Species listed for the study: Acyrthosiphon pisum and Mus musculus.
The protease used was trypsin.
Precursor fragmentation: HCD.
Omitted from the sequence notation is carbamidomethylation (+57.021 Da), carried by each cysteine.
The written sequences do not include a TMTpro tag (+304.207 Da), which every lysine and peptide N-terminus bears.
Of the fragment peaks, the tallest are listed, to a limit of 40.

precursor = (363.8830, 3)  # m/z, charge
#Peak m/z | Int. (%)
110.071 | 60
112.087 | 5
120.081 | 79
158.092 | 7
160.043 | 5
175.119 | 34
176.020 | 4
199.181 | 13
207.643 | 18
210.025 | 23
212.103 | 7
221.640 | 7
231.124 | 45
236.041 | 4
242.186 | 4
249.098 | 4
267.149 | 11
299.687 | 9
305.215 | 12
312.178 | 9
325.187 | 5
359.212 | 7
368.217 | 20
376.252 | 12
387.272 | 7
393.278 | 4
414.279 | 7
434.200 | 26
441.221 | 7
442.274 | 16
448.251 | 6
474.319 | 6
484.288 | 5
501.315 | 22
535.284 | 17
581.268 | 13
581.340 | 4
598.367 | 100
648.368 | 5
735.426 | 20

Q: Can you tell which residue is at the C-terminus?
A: R, that is, arginine.

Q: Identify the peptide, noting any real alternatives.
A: HLSSVSR [0.95]

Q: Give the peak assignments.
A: 110.071 = Imm-H, 175.119 = y1, 535.284 = y5, 442.274 = b1, 305.215 = cleaved tag, 414.279 = a1, 158.092 = y1-17, 221.640 = b1^2+, 448.251 = y4, 648.368 = y6, 112.087 = Imm-R-17

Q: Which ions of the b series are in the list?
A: b1.

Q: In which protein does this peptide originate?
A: Cytochrome b-c1 complex subunit 1, mitochondrial (Uqcrc1, Q9CZ13, Mus musculus), residues 249 to 255.